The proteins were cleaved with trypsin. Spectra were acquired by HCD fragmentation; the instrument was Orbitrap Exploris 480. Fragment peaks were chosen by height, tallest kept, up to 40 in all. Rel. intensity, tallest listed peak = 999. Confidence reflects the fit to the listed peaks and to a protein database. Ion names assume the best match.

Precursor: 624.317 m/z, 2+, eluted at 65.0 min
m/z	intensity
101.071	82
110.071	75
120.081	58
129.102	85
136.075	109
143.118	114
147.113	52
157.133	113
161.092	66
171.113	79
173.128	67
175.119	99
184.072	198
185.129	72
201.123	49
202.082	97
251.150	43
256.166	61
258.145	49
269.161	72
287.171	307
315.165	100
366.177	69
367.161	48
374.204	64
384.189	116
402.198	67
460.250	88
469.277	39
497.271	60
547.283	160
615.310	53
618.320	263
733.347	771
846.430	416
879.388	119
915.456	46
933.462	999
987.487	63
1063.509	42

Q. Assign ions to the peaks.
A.
175.12 y1+
460.25 y4+
547.28 y5+
618.32 y6+
733.35 y7+
846.43 y8+
933.46 y9+
202.08 b3+
315.17 b4+
402.20 b5+
915.46 y9-H2O+
184.07 b3-H2O+
384.19 b5-H2O+
497.27 b6-H2O+
287.17 a4+
374.20 a5+
615.31 prec-H2O++
143.12 int(GL-CO)
171.11 int(GL)
173.13 int(LS-CO)
201.12 int(LS)
258.15 int(SGL)

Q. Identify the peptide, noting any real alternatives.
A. GSGLSIDASGVER, probability 99%

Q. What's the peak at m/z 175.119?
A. You are looking at y1+ at m/z 175.119, which corresponds to the last residue (R), charge 1+.

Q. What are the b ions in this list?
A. b3, b4 and b5.

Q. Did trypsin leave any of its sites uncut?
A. Zero missed sites.

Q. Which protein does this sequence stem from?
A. Chemotaxis related CheX protein (cheX1, Q1MLH3, Rhizobium johnstonii), residues 33 to 45; it is shared, with other genes numbering 2.